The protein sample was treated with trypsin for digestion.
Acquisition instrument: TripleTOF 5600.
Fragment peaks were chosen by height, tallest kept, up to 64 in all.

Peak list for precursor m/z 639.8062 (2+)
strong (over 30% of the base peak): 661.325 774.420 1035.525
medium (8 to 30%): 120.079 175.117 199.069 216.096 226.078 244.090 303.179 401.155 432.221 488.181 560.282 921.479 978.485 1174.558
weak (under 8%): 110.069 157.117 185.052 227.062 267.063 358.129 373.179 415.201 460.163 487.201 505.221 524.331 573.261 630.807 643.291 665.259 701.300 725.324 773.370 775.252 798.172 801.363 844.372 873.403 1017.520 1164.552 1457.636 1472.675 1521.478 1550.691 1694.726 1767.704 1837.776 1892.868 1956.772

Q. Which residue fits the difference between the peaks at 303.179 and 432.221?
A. The match is glutamate (E): gap 129.042, residue mass 129.043.

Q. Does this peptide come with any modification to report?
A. No reportable modification.

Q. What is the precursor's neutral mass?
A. It comes to 1277.598 Da, via (m/z − 1.00728) × 2.

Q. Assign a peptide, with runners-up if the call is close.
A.
#1 NEGGFLTQEQR (0.99)

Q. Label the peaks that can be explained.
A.
y9+: 1035.525
y5+: 661.325
y6+: 774.420
y7+: 921.479
b2+: 244.090
y8+: 978.485
y3+: 432.221
y4+: 560.282
immonium F: 120.079
y1+: 175.117
a2+: 216.096
y2+: 303.179
b2-H2O+: 226.078
b5-NH3+: 488.181
parent-H2O++: 630.807
y9-H2O+: 1017.520
b2-NH3+: 227.062
b4+: 358.129
y3-NH3+: 415.201
b5-H2O+: 487.201
y10+: 1164.552